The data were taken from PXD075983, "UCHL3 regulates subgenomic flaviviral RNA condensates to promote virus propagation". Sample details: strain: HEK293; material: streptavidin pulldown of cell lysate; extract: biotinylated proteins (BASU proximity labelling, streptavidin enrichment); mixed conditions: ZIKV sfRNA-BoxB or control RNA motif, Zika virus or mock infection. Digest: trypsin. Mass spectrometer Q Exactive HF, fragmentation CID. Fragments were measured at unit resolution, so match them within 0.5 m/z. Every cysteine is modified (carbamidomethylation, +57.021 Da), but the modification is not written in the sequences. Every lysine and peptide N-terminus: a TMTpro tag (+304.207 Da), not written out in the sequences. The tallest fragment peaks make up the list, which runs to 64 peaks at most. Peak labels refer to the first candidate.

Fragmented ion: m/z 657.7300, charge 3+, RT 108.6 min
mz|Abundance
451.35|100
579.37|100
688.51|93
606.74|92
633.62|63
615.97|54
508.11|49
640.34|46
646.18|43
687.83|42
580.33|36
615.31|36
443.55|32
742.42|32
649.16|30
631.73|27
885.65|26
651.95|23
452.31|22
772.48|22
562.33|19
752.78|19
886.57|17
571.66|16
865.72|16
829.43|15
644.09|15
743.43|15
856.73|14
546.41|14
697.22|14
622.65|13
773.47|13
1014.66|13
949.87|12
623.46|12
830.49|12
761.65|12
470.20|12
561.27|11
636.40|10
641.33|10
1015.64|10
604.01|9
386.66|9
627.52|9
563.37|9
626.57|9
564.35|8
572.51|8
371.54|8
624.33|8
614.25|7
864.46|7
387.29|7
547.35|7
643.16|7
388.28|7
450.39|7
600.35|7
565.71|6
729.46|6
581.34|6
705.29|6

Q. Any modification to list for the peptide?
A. The answer is no.

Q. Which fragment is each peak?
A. 451.35: y1 +K, 579.37: y2 +Q, 742.42: y3 +Y, 829.43: y4 +S, 600.35: y7++ +LEQ, 546.41: b2 +QI, 772.48: b4 +IL, 885.65: b5 +L, 443.55: b5++, 1014.66: b6 +E, 508.11: b6++, 615.31: b8++ +QS, 697.22: b9++ +Y, 562.33: y2-NH3, 651.95: parent-H2O+++, 452.31: y1 isotope, 563.37: y2-NH3 isotope, 580.33: y2 isotope, 743.43: y3 isotope, 773.47: b4 isotope, 886.57: b5 isotope, 1015.64: b6 isotope

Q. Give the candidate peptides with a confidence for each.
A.
1. QIILLEQSYQK, probability 0.99

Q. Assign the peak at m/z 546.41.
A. The ion observed at m/z 546.41 is b2. It represents the first 2 residues (QI), charge 1+.

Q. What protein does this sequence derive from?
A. Intermembrane lipid transfer protein VPS13C (VPS13C, Q709C8), residues 3134 to 3144.

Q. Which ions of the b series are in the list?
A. b2, b4, b5, b6, b8 and b9.

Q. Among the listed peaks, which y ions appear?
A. y1, y2, y3, y4 and y7.